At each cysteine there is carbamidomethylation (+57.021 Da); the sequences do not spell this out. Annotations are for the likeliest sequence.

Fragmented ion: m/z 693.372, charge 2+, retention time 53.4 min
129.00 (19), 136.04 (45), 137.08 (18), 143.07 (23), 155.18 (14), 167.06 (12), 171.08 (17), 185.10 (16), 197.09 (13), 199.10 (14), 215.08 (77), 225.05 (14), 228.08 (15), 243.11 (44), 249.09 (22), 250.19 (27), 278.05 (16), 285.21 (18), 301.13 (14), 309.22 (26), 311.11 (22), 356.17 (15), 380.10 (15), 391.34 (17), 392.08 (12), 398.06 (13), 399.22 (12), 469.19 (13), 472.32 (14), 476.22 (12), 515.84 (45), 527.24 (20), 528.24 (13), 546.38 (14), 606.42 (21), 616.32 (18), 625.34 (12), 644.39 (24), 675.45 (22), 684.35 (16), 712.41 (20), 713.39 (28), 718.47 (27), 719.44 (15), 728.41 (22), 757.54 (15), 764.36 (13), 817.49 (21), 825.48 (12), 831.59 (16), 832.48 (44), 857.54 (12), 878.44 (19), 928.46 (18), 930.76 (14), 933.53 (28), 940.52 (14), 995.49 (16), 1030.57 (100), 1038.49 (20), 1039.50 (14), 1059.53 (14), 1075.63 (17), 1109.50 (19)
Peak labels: y1 155.18; y4 469.19; y5 616.32; y7 832.48; y8 933.53; y9 1030.57; y9++ 515.84; b2 243.11; y6-NH3 728.41; a2 215.08; y3 or b3 356.17; prec-H2O++ 684.35
Candidates:
1. EIIPTSEFINSK[Label:13C(6)15N(2)]	0.99
Modified residues: a heavy SILAC label on K12 | Elemental formula: C56[13C]6H100N12[15N]2O21 | Calculated mass: 1384.7329 Da | Matched intensity: 32% | Bond coverage: 7 of 11 | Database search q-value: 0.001 | Source protein: E3 ubiquitin-protein ligase TRIP12 (TRIP12, Q14669) | Measured neutral mass: 1384.729 Da | Stretches of unproven order: E1-I2, S6-E7, I9-S11

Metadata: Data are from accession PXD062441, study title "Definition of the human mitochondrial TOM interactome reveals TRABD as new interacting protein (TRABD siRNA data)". The sample was sourced from Homo sapiens. Conditions of this sample: strain: HEK293 Flp-In T-REx; material: whole cell lysate; medium: SILAC DMEM high glucose with 10% dialyzed FBS; time: 72 h after siRNA transfection; silac mix: TRABD siRNA versus non-targeting siRNA. Digestion enzyme: trypsin. The measurements used Orbitrap Ascend as the mass spectrometer and HCD for fragmentation. Fragment m/z values are accurate only to about 0.5.